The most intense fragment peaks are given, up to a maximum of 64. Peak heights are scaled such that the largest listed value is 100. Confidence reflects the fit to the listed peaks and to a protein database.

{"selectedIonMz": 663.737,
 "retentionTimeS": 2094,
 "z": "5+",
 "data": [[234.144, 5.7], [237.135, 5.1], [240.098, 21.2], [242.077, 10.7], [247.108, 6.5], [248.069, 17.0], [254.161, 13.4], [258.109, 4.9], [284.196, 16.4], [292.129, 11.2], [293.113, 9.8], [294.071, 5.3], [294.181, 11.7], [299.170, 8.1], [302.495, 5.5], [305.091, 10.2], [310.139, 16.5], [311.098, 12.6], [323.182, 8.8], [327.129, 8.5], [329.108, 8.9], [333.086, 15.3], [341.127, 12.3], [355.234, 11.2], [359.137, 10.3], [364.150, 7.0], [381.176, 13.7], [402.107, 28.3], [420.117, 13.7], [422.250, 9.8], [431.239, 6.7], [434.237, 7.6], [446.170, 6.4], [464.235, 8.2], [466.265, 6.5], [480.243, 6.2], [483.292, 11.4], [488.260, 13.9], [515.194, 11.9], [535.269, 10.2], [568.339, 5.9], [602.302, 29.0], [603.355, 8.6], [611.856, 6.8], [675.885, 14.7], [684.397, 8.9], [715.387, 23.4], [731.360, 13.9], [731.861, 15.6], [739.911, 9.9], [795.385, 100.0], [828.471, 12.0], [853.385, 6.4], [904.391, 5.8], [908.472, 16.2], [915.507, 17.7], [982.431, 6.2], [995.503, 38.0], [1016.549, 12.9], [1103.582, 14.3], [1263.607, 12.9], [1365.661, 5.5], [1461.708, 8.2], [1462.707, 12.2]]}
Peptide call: KGHVLFRPTVSQQQSC[Carbamidomethyl]PTC[Carbamidomethyl]STSLLNGHFK
Match confidence: 0.99
Next best: none close
Mods: carbamidomethylation on C16 and carbamidomethylation on C19
Chemical formula: C143H228N44O43S2
Monoisotopic mass: 3313.6448 Da
Source protein: Inter-alpha-trypsin inhibitor heavy chain H1 (ITIH1, P19827)
Species: Homo sapiens
Measured neutral mass: 3313.649 Da
Residues whose order the peaks leave open: K1-H3, L5-V10, Q14-C16, P17-T18, F28-K29
Peaks accounted for:
294.181  y2
431.239  y3
488.260  y4
602.302  y5
715.387  y6
828.471  y7
915.507  y8
1016.549  y9
1103.582  y10
1263.607  y11
1461.708  y13
731.360  y13++
323.182  b3
422.250  b4
568.339  b10++
611.856  b11++
675.885  b12++
739.911  b13++
341.127  internal C[Carbamidomethyl]PT-H2O
359.137  internal C[Carbamidomethyl]PT
446.170  internal SC[Carbamidomethyl]PT
731.861  y13++ isotope
1462.707  y13 isotope

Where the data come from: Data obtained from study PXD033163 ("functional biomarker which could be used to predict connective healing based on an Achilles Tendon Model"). The sample was prepared from Homo sapiens. The sample: material: Achilles tendon biopsy; clinical group: acute Achilles tendon rupture; method: C18 nanoLC, Q Exactive HF, data-dependent HCD. Peptides were generated by digestion with trypsin. MS2 fragmentation method: HCD.